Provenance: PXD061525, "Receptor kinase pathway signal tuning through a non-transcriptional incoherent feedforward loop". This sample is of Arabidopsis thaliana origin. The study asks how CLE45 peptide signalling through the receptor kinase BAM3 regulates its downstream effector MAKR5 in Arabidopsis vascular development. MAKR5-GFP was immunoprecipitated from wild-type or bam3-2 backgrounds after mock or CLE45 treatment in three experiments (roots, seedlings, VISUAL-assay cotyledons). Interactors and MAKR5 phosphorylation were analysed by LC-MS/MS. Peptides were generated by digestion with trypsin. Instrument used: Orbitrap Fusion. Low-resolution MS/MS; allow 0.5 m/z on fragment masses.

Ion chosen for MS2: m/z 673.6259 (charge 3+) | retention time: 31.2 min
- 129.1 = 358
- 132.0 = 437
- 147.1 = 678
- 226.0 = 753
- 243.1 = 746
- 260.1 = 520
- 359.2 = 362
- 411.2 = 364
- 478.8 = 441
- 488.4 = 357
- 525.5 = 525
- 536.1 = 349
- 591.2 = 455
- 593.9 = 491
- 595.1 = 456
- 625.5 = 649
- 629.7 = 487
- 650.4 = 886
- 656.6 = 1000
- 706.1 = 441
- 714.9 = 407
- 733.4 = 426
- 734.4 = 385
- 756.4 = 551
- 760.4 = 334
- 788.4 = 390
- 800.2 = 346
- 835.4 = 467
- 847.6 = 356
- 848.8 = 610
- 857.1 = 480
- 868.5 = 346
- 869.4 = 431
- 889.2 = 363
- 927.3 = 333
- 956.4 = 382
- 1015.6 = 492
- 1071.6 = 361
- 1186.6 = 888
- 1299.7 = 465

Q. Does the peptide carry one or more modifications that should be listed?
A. Yes, this peptide carries oxidation on M5.

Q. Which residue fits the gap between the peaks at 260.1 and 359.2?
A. They sit 99.1 apart, and that matches valine (V) (residue mass 99.1).

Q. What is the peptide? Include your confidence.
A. NQNSM(+15.99)ELDDSHDEEVLK
Probability: 0.99

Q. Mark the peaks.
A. y1-18 at 129.1; y1 at 147.1; b2-17 at 226.0; b2 at 243.1; y2 at 260.1; y3 at 359.2; y8(2+) at 478.8; y4 at 488.4; y9(2+) at 536.1; b5 at 591.2; y10(2+) at 593.9; y11(2+) at 650.4; y12(2+) at 714.9; y13(2+) at 788.4; y7 at 869.4; y15(2+) at 889.2; y8 at 956.4; y9 at 1071.6; y10 at 1186.6

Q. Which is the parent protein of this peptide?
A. F7F22.4 (Q9SHN6), residues 290 to 306 (other genes whose proteins hold it: 3).

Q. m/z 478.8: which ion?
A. That's y8(2+) at m/z 478.8, in other words the last 8 residues (SHDEEVLK), charge 2+.

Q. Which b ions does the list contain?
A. b2 and b5.